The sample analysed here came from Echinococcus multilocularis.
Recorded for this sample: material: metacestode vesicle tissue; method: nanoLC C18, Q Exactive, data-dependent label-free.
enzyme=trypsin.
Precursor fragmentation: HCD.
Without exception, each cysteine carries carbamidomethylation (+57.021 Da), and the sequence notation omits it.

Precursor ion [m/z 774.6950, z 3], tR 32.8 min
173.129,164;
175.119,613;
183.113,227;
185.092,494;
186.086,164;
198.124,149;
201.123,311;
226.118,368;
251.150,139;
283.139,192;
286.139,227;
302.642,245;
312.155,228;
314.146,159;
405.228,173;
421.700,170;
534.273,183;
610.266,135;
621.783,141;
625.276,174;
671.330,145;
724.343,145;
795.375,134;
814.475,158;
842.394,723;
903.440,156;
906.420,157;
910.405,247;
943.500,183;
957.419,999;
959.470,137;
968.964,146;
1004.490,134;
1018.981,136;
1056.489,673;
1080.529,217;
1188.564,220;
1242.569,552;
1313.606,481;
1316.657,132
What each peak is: 957.419 (y8) | 842.394 (y7) | 1056.489 (y9) | 175.119 (y1) | 1242.569 (y10) | 185.092 (b2) | 1313.606 (y11) | 226.118 (internal-PQ) | 910.405 (b9) | 286.139 (b3) | 283.139 (internal-PQG) | 534.273 (y4) | 625.276 (internal-PQGPMN) | 405.228 (y3) | 421.700 (y7^2) | 186.086 (internal-QG) | 906.420 (y16^2) | 198.124 (internal-PQ-CO) | 671.330 (y5) | 621.783 (y10^2) | 1018.981 (y18^2)
Sequences that fit:
1. SPTPQGPMNVAWVDGNHEMVR, 99%
Mods: none | Molecular formula: C99H152N30O31S2 | Intensity explained: 68% | Protein's organism: Echinococcus multilocularis